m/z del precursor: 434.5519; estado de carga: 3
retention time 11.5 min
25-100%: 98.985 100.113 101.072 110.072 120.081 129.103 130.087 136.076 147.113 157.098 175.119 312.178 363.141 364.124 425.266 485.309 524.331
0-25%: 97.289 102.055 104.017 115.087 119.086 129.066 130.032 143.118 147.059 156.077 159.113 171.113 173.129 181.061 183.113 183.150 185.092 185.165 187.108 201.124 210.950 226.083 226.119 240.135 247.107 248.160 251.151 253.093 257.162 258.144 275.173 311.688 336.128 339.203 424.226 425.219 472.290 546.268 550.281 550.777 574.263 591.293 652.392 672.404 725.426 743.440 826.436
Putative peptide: SPQYC(pam)QVIHR (0.99)
Calculated monoisotopic mass: 1300.6346 Da
Error: -0.6 ppm
Explained intensity: 35%
Protein: Methanethiol oxidase (SELENBP1, Q13228)
Position in protein: 53-62
Protein's organism: Homo sapiens
Stretches of unproven order: S1-P2, Q3-Y4
Marked peaks:
ion	m/z
H immonium	110.072
y1	175.119
Y immonium	136.076
y3	425.266
Q immonium	101.072
y2	312.178
y4	524.331
a2	157.098
y5	652.392
y6	826.436
b2	185.092

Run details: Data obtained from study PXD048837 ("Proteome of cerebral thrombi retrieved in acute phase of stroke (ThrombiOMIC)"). Sample origin: Homo sapiens. Recorded for this sample: material: cerebral thrombus; clinical group: acute ischemic stroke with large vessel occlusion; treatment: mechanical thrombectomy; extract: gel portion 130-40 kDa, in-gel tryptic digest. Protein digestion was performed with trypsin. Instrument and fragmentation method: Q Exactive, HCD.